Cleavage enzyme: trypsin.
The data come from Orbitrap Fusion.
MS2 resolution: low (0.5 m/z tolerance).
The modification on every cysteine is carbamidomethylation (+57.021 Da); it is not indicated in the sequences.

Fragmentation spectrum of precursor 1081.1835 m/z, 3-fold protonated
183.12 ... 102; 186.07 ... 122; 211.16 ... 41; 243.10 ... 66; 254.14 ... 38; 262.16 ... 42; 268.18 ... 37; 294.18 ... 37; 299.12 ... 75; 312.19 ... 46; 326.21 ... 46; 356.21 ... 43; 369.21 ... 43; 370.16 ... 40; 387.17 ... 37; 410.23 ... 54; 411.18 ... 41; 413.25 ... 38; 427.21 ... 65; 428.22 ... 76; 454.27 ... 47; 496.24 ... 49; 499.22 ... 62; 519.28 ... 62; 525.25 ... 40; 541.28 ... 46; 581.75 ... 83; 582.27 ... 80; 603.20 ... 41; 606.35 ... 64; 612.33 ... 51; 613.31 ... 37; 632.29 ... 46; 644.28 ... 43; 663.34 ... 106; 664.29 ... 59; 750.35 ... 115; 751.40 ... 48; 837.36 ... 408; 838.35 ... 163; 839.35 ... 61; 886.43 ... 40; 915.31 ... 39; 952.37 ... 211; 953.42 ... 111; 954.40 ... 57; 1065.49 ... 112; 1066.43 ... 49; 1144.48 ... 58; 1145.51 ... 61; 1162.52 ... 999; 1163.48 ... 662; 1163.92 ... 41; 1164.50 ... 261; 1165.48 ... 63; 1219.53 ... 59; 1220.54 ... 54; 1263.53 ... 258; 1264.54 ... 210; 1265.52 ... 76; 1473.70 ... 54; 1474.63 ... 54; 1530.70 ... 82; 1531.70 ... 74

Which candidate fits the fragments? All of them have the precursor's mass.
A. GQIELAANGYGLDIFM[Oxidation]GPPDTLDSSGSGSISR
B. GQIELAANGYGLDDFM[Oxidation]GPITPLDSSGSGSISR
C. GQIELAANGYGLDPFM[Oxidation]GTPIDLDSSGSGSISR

Selected: B, GQIELAANGYGLDDFM[Oxidation]GPITPLDSSGSGSISR. The counts of b and y ions that match are 13 for A, 20 for B and 13 for C.

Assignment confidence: very high, 99%
Peak identities:
ion	m/z
b2	186.07
y2	262.16
b3	299.12
b4	428.22
y5	519.28
b5	541.28
y12(2+)	581.75
y6	606.35
b6	612.33
y13(2+)	632.29
y7	663.34
y7 iso1	664.29
y8	750.35
y8 iso1	751.40
y9	837.36
y9 iso1	838.35
y10	952.37
y10 iso1	953.42
y11	1065.49
y11 iso1	1066.43
y12-H2O	1144.48
y12	1162.52
y12 iso1	1163.48
y13	1263.53
y13 iso1	1264.54
y15	1473.70
y15 iso1	1474.63
y16	1530.70
y16 iso1	1531.70